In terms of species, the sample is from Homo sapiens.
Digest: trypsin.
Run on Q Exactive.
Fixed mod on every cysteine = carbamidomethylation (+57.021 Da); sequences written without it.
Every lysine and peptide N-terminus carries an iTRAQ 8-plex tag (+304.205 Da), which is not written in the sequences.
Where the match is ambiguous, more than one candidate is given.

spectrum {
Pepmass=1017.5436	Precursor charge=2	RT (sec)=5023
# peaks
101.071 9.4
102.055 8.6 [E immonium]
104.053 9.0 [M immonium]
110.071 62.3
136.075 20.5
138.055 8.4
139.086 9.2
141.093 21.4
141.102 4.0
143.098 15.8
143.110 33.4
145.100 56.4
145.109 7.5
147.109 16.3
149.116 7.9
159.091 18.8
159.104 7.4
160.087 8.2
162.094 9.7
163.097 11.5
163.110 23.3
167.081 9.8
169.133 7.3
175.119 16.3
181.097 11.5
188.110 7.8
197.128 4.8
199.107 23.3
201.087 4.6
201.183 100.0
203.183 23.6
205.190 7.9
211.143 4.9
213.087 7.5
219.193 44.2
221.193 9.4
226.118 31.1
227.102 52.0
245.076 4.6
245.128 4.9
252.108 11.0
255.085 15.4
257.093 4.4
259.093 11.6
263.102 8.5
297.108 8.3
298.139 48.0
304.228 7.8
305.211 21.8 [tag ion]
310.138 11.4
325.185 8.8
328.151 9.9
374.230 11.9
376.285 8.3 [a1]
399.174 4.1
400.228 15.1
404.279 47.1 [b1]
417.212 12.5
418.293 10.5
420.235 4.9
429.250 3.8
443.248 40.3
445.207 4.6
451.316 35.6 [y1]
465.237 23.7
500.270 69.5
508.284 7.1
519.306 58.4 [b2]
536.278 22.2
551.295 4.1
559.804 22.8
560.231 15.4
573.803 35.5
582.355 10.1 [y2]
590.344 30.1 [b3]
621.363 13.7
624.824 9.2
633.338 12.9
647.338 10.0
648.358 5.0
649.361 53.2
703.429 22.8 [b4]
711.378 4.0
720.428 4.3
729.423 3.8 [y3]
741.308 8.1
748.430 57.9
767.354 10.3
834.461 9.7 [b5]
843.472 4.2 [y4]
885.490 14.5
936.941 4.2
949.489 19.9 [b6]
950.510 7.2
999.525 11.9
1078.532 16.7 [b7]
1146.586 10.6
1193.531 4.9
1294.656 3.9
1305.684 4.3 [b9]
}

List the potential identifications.
VDALMDEINFMK
Confidence: near certain, 99%